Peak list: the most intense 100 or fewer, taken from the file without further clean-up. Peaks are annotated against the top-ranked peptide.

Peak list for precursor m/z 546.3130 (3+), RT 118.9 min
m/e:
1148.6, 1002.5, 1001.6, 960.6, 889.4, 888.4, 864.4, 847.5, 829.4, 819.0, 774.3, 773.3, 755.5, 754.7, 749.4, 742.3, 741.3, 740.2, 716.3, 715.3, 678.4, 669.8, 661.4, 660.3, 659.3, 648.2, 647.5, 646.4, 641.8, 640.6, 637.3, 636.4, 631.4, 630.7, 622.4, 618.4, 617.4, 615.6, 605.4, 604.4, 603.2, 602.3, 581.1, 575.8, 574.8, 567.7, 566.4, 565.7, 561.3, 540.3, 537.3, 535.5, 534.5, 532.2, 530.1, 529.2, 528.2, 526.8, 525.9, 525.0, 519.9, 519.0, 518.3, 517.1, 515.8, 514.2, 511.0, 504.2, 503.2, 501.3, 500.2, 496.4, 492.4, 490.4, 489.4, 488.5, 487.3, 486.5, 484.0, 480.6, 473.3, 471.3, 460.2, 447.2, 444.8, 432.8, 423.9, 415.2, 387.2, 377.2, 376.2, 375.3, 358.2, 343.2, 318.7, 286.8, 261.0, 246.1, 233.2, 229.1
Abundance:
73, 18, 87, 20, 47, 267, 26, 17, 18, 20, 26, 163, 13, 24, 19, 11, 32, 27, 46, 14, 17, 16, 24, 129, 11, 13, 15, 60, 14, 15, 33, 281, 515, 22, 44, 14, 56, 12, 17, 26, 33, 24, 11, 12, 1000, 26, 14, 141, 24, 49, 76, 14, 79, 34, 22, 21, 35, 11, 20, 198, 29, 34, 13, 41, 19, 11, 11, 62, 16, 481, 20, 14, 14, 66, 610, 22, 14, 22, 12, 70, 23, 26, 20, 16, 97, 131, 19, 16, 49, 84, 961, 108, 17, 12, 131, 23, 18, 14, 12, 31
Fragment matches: 376.2: y1; 489.4: y2; 636.4: y3; 318.7: y3²⁺; 375.3: y4²⁺; 864.4: y5; 432.8: y5²⁺; 561.3: b3; 660.3: b4; 773.3: b5; 387.2: b5²⁺; 888.4: b6; 444.8: b6²⁺; 1001.6: b7; 501.3: b7²⁺; 1148.6: b8; 574.8: b8²⁺; 631.4: b9²⁺; 471.3: y2-H2O; 960.6: y6-NH3; 565.7: b8-H2O²⁺; 377.2: y1 isotope; 490.4: y2 isotope; 637.3: y3 isotope; 661.4: b4 isotope; 774.3: b5 isotope; 889.4: b6 isotope; 1002.5: b7 isotope
Putative IDs:
1. (tmt)-SDEVIDLM(ox)IK(tmt): 99%
Calculated mass: 1635.9159 Da; Precursor mass error: +0.8 ppm; Intensity explained: 75%; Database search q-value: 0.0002; Protein match: PHD finger protein 10 (PHF10, Q8WUB8); Neutral mass: 1635.917 Da; Order taken from the database: S1-E3

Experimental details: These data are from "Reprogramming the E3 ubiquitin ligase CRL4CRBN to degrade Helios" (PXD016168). The sample analysed here came from Homo sapiens. Digested with trypsin. For these measurements the instrument was Orbitrap Fusion Lumos and fragmentation was done by CID. Fragment tolerance: 0.5 m/z.